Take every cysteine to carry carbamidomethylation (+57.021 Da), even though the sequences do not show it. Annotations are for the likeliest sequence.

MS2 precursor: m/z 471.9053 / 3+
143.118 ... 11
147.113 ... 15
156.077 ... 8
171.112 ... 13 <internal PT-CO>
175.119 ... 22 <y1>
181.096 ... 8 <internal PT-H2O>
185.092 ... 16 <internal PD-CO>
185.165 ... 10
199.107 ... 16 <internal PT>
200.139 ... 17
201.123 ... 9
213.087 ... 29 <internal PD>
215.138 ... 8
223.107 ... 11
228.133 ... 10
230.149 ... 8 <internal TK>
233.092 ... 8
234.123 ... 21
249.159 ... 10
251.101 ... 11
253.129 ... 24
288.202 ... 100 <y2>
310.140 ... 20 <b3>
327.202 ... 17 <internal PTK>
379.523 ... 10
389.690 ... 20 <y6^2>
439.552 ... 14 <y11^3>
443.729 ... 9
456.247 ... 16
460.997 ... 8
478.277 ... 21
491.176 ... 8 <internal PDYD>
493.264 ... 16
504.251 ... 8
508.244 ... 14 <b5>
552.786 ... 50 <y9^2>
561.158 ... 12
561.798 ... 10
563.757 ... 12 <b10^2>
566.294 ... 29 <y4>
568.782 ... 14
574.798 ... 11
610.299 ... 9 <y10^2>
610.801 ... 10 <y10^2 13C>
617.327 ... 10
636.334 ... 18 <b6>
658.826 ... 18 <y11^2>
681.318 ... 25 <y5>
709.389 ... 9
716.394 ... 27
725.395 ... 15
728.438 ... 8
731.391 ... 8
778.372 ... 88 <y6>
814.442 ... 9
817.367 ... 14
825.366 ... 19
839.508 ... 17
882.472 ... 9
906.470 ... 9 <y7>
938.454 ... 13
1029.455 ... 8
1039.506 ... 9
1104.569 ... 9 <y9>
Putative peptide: PPDPTKPDYDIR
Posterior probability: 0.99
PTMs: none | Molecular formula: C63H96N16O21 | Calculated monoisotopic mass: 1412.6936 Da | Intensity explained: 55% | Source protein: Dual specificity mitogen-activated protein kinase kinase 7 (MAP2K7, O14733) | Residues: 291-302 | Taxon: Homo sapiens | Observed mass: 1412.694 Da | Order taken from the database: P4-T5, Y9-D10

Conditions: Sample organism: Homo sapiens. Recorded for this sample: strain: NB4; material: cells; medium: RPMI-1640; method: label-free nanoLC-MS/MS, Q Exactive, Top10 HCD. The fragments were produced by HCD.